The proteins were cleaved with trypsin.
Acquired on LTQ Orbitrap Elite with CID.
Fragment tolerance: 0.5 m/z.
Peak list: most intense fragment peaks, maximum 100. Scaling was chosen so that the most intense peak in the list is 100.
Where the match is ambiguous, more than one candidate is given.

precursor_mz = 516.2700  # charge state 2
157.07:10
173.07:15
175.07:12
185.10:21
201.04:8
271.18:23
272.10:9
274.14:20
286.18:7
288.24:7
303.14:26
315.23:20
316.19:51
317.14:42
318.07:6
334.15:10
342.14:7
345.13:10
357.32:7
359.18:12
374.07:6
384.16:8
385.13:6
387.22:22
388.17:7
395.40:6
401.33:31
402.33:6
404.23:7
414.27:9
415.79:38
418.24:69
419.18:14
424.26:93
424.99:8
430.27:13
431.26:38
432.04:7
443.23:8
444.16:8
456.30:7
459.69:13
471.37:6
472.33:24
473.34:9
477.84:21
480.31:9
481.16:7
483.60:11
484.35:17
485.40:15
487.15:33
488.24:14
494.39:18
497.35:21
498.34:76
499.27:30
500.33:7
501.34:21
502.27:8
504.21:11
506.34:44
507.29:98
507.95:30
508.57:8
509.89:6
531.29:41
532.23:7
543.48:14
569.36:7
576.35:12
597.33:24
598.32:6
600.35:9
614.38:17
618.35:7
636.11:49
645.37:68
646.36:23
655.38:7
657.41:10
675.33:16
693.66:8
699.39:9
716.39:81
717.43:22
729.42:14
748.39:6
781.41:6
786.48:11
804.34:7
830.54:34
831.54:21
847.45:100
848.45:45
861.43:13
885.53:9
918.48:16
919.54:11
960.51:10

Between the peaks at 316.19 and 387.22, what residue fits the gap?
The gap comes to 71.03. The residue that fits is alanine (A), residue mass 71.04.

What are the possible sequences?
{"IAMANLDAGR": 0.99}

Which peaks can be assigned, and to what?
a2+ or y1-H2O+ 157.07; y1+ 175.07; b2+ 185.10; y3-NH3+ 286.18; a3+ 288.24; y3+ 303.14; b3+ 316.19; a4+ or y7++ 359.18; b4+ 387.22; b4+ isotope 388.17; y4+ 418.24; y4+ isotope 419.18; y8++ 424.26; b5+ 501.34; b5+ isotope 502.27; precursor-H2O++ 507.29; y5+ 531.29; y5+ isotope 532.23; b6-NH3+ 597.33; b6-NH3+ isotope 598.32; b6+ 614.38; y6+ 645.37; y6+ isotope 646.36; y7-NH3+ 699.39; y7+ 716.39; y7+ isotope 717.43; b7+ 729.42; y8+ 847.45; y8+ isotope 848.45; y9+ 918.48; y9+ isotope 919.54